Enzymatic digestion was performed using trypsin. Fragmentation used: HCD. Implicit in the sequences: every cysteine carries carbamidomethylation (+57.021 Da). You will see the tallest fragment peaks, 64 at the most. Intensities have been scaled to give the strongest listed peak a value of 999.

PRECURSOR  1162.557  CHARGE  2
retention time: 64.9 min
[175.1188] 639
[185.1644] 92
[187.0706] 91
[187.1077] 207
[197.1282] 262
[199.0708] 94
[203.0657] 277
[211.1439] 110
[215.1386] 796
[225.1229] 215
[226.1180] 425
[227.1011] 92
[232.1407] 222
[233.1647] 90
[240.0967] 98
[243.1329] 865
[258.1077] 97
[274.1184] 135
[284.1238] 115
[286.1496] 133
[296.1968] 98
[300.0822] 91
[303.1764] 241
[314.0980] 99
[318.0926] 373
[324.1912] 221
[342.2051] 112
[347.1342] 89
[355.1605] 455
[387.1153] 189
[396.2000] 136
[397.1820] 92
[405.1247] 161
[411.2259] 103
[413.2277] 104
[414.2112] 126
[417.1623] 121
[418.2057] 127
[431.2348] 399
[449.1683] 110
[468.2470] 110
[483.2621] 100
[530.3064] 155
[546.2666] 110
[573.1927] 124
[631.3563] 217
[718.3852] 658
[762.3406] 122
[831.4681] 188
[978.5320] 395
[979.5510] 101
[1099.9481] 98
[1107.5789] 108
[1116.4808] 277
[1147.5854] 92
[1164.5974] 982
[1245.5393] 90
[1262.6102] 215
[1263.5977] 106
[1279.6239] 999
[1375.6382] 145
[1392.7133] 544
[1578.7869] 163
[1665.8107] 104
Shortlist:
  ELVSDDSWLN[+0.9840]GEFISTVQQR [confident, 99%]
Calculated monoisotopic mass: 2323.0968 Da | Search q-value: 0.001 | Order not shown by the fragments: E1-L2, S4-D6
Marked peaks: 175.1188 -> y1+, 303.1764 -> y2+, 431.2348 -> y3+, 530.3064 -> y4+, 631.3563 -> y5+, 718.3852 -> y6+, 831.4681 -> y7+, 978.5320 -> y8+, 1107.5789 -> y9+, 1164.5974 -> y10+, 1279.6239 -> y11+, 1392.7133 -> y12+, 1578.7869 -> y13+, 1665.8107 -> y14+, 243.1329 -> b2+, 342.2051 -> b3+, 286.1496 -> y2-NH3+, 413.2277 -> y3-H2O+, 414.2112 -> y3-NH3+, 1147.5854 -> y10-NH3+, 1262.6102 -> y11-NH3+, 225.1229 -> b2-H2O+, 324.1912 -> b3-H2O+, 411.2259 -> b4-H2O+, 215.1386 -> a2+, 187.0706 -> internal GE, 187.1077 -> internal VS, 203.0657 -> internal SD, 274.1184 -> internal SW, 300.0822 -> internal SDD-H2O, 318.0926 -> internal SDD, 405.1247 -> internal SDDS, 417.1623 -> internal VSDD, 449.1683 -> internal N[+0.9840]GEF